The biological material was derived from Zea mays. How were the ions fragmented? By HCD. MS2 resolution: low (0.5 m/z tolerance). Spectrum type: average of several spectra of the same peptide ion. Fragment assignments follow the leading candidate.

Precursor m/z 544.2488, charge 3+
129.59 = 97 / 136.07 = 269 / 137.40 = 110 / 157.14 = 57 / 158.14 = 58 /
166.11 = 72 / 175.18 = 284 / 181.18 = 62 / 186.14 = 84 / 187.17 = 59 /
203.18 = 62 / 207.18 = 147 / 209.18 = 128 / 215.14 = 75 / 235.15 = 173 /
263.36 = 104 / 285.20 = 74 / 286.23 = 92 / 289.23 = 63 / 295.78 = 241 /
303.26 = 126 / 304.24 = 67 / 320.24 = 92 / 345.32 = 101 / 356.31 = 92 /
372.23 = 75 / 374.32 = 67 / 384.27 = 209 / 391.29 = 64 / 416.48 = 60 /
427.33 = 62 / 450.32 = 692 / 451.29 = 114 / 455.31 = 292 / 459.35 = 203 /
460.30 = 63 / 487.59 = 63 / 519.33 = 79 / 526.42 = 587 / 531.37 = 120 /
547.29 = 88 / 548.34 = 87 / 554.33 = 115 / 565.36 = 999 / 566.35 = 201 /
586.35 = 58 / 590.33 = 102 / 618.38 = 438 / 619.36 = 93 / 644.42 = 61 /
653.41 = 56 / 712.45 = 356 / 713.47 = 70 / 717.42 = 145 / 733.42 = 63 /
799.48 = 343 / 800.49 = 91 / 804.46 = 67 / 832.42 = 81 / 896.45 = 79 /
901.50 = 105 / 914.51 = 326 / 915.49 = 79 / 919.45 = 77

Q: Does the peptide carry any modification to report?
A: Yes. To report: oxidation on M2.

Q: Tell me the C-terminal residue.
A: Residue: arginine (R).

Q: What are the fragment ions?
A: y(1) +R (175.18) | y(2) +Q (303.26) | y(3) +F (450.32) | y(4) +D (565.36) | y(5) +F (712.45) | y(6) +S (799.48) | y(7) +D (914.51) | b(3) +VM(ox)H (384.27) | b(4) +A (455.31) | b(5) +Y (618.38) | b(6) +V (717.42) | b(7) +D (832.42) | b(8) +S (919.45) | y(1)-18 (157.14) | y(1)-17 (158.14) | y(2)-18 (285.20) | y(2)-17 (286.23) | y(4)-18 (547.29) | y(6)-18^2+ (391.29) | y(7)-18 (896.45) | b(8)-18 (901.50) | a(3) (356.31) | a(4) (427.33) | a(5) (590.33) | Imm-Y (136.07) | y(3) 13C (451.29) | y(4) 13C (566.35) | b(5) 13C (619.36) | y(5) 13C (713.47) | y(6) 13C (800.49) | y(7) 13C (915.49)

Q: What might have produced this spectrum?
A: VM(ox)HAYVDSFDFQR (99%)

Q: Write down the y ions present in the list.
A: y1, y2, y3, y4, y5, y6 and y7.

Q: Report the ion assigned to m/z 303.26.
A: Assignment for m/z 303.26: y(2), i.e. the last 2 residues (QR), charge 1+.

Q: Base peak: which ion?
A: The m/z 565.36 peak is y(4), meaning the last 4 residues (DFQR), charge 1+.

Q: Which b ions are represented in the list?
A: b3, b4, b5, b6, b7 and b8.